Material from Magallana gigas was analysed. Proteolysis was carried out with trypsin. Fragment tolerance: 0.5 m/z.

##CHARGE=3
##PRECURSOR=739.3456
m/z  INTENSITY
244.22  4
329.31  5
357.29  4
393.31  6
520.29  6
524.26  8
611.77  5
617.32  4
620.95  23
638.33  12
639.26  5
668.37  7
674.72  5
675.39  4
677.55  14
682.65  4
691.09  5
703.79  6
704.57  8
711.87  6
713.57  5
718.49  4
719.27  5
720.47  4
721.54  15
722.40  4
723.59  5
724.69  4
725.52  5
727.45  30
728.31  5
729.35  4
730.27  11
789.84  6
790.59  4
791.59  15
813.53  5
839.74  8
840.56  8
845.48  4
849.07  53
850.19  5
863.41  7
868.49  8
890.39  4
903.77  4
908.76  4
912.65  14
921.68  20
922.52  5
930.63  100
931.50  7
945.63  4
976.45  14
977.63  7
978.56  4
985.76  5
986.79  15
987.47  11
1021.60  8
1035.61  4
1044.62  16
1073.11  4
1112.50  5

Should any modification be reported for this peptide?
Nope.

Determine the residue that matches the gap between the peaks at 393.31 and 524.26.
The peaks are 130.95 apart, matching methionine (M) with residue mass 131.04.

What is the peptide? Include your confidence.
AGDLYDDIIKEDETNMFAR
Confidence: 99%

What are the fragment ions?
244.22	b3
357.29	b4
393.31	y3
520.29	b5
524.26	y4
620.95	y10²⁺ or y15³⁺
638.33	y5
639.26	y5 iso1
677.55	y11²⁺
730.27	b13-H2O²⁺
789.84	b14²⁺
791.59	y13²⁺
845.48	b8-H2O
849.07	y14²⁺
863.41	b8
868.49	y7
912.65	b16²⁺
921.68	y15-H2O²⁺
930.63	y15²⁺
976.45	b9
977.63	b9 iso1
986.79	y16²⁺
1021.60	b18²⁺
1044.62	y17²⁺
1073.11	y18²⁺
1112.50	y9